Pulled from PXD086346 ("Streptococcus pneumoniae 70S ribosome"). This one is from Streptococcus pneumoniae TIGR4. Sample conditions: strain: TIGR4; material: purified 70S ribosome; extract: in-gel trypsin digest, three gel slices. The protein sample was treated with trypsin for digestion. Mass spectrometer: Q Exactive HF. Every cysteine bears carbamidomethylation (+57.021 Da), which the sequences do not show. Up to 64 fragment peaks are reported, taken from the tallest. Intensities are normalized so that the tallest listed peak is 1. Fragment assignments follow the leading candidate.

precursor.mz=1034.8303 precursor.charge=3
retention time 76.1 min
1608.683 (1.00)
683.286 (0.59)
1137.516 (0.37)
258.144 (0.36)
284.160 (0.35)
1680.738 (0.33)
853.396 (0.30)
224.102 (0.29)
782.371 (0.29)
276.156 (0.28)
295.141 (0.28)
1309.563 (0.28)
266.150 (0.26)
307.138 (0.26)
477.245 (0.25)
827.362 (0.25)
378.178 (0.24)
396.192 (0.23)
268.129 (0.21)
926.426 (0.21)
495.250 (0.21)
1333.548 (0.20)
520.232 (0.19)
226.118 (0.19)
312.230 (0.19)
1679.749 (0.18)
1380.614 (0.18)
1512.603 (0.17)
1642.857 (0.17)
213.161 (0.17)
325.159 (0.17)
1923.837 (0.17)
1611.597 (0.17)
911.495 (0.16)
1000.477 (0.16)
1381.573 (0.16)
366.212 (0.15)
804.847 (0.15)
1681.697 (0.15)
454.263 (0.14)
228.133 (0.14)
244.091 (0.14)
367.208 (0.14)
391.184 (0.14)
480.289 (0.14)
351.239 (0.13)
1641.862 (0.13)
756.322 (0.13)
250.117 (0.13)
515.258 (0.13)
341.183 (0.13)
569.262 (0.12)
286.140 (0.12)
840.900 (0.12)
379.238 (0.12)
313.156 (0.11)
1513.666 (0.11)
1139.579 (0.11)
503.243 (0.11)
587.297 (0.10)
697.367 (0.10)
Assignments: {"internal AGP": 226.118, "b3": 228.133, "internal NE": 244.091, "y2-H2O": 258.144, "internal PVS-H2O": 266.150, "internal PST-H2O": 268.129, "y2": 276.156, "internal PVS": 284.160, "internal PST": 286.140, "y3": 391.184, "b6-H2O": 495.250, "y4": 520.232, "y9^2": 569.262, "y5": 683.286, "y13^2": 756.322, "y6": 782.371, "y14^2": 804.847, "y7": 853.396, "y8": 1000.477, "y9": 1137.516, "y11": 1309.563, "y12": 1380.614, "y14": 1608.683, "y15": 1679.749}
Peptide: VAGPSTPVSITGLNEAPMAGDHFAVYEDEK
Chance of being right: 90%
Theoretical neutral mass: 3101.4652 Da
Cleavages seen: 14 of 29
Protein: Translation initiation factor IF-2 (infB, Q97S57)
Position in protein: 690-719
Protein's organism: Streptococcus pneumoniae
Measured neutral mass: 3101.469 Da
Order not shown by the fragments: V1-G3, P4-E15, G20-D21, E29-K30